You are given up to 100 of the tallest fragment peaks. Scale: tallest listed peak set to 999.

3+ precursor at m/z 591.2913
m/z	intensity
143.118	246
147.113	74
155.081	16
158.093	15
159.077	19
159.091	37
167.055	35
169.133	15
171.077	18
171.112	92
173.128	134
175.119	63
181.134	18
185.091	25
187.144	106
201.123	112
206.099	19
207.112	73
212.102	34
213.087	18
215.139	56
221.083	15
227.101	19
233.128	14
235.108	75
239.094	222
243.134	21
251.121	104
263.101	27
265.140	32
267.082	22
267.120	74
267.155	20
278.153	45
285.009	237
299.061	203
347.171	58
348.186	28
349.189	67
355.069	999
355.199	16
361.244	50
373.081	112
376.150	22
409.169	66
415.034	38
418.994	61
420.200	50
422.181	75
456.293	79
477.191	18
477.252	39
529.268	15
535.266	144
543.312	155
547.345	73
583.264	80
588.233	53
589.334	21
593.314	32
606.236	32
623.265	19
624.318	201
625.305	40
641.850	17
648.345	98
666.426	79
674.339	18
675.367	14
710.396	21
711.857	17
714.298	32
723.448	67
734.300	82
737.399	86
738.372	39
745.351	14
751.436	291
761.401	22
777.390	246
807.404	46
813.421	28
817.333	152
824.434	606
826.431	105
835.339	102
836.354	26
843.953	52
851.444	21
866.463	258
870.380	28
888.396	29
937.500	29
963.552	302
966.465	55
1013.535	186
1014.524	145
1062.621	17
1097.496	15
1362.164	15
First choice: DPYTEQTISLFQAMK (firm, 99%)
PTMs: none
Elemental formula: C79H122N18O26S
Protein's organism: Homo sapiens
Precursor neutral mass: 1770.852 Da
Annotated peaks: 147.113 y1, 185.091 a2, 213.087 b2, 278.153 y2, 347.171 internal-FQA, 349.189 y3, 376.150 b3, 477.191 b4, 477.252 y4, 588.233 b5-H2O, 606.236 b5, 624.318 y5, 648.345 y11++, 734.300 b6, 737.399 y6, 807.404 y7-NH3, 817.333 b7-H2O, 824.434 y7, 835.339 b7, 937.500 y8

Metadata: The sample was sourced from Homo sapiens. Sample conditions: material: kidney glomeruli (laser-microdissected, FFPE biopsy); clinical group: membranous nephropathy. The enzyme used for digestion was trypsin. Tandem mass spectra were obtained on Q Exactive.